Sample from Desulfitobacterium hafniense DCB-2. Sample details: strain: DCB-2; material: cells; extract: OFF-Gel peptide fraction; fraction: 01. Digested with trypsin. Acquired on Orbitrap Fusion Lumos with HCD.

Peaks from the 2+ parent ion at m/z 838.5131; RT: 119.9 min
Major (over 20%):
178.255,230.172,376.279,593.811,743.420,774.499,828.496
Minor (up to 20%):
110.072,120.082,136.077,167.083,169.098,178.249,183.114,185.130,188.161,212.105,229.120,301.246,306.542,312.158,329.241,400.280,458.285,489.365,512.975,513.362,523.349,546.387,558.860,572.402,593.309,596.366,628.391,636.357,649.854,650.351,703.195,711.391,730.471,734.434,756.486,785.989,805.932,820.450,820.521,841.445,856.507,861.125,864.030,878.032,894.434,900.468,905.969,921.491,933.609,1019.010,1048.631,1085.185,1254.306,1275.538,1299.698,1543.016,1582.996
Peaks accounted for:
- 376.28: y1
- 523.35: y2
- 820.52: y5
- 933.61: y6
- 1048.63: y7
- 329.24: b1
- 400.28: b2
- 513.36: b3
- 628.39: b4
- 743.42: b5
- 856.51: b6
- 301.25: a1
- 120.08: F immonium
- 230.17: tag ion
Proposed peptide: (+229.16)-VALDDLPSLFK(+229.16), confident
PTMs: a TMT 6/10/11-plex tag on the N-terminus and a TMT 6/10/11-plex tag on K11
Theoretical neutral mass: 1674.9962 Da
Share of listed intensity explained: 35%
Cleavages seen: 8 of 10
Protein's organism: Desulfitobacterium hafniense